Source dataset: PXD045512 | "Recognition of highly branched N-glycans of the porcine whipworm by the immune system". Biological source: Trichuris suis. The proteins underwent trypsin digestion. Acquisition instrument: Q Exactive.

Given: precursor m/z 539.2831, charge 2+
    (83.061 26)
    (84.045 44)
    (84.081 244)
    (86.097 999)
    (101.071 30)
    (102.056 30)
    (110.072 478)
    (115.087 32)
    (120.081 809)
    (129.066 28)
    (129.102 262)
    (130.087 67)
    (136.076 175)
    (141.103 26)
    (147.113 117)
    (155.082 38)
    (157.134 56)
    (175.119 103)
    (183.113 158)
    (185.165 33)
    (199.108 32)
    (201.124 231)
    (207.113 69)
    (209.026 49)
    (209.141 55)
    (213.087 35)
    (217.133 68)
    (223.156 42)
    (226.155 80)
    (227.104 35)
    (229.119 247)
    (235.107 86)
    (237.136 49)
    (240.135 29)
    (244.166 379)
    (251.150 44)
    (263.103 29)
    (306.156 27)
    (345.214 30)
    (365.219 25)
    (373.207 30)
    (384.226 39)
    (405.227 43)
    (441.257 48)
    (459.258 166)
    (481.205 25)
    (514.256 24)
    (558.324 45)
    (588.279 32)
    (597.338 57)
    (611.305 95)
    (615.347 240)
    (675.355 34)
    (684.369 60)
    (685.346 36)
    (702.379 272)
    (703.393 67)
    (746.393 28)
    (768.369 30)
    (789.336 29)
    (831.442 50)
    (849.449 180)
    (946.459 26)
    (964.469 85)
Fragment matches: 84.081: immonium K-NH3, 86.097: immonium L/I, 120.081: immonium F, 129.102: y1-H2O, 130.087: y1-NH3, 147.113: y1, 199.108: internal TP, 201.124: a2, 207.113: internal FS-CO, 226.155: y2-H2O, 229.119: b2, 235.107: internal FS, 244.166: y2, 263.103: internal DF, 345.214: y3, 384.226: y4-H2O, 459.258: y5, 558.324: y6, 597.338: y7-H2O, 615.347: y7, 684.369: y8-H2O, 685.346: y8-NH3, 702.379: y8, 831.442: y9-H2O, 849.449: y9, 946.459: y10-H2O, 964.469: y10
Proposed peptide: LDFSGVGGTPK
Est. probability: 0.99
Precursor error: +1.3 ppm
Matched intensity: 69%
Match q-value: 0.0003
Neutral mass: 1076.552 Da